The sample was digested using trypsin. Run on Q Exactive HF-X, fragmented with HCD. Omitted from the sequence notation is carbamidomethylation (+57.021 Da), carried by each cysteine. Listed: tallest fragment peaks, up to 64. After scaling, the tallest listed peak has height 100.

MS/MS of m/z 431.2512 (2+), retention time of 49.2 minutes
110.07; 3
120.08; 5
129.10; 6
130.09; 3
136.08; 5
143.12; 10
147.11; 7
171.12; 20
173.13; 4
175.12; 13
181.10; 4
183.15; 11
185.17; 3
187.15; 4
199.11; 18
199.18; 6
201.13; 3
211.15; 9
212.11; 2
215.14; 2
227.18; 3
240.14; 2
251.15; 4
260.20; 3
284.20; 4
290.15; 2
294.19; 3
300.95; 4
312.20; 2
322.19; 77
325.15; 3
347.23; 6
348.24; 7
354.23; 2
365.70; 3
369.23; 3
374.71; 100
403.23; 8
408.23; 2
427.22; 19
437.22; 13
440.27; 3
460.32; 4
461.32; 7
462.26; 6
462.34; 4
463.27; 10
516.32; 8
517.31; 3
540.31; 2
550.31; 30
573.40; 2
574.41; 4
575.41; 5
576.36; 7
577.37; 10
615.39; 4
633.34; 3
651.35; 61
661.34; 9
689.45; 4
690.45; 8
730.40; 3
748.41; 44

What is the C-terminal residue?
Arginine, R.

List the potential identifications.
- IPTLDFR: very strong

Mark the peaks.
immonium F (120.08), int(PT-CO) (171.12), y1 (175.12), int(PT-H2O) (181.10), a2 (183.15), int(TL-CO) (187.15), int(PT) (199.11), b2 (211.15), int(TL) (215.14), a3 (284.20), b3-H2O (294.19), b3 (312.20), y2 (322.19), y6-H2O 2+ (365.70), y6 2+ (374.71), int(PTLD) (427.22), y3 (437.22), b5 (540.31), y4 (550.31), y5-H2O (633.34), y5 (651.35), y6-H2O (730.40), y6 (748.41)

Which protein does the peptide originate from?
serine-type D-Ala-D-Ala carboxypeptidase (MX635_09050, A0AAW8RA48, Carnobacterium divergens), residues 223 to 229; the same sequence is also encoded elsewhere (other genes: 1).

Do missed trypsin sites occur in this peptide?
Missed cleavages: none.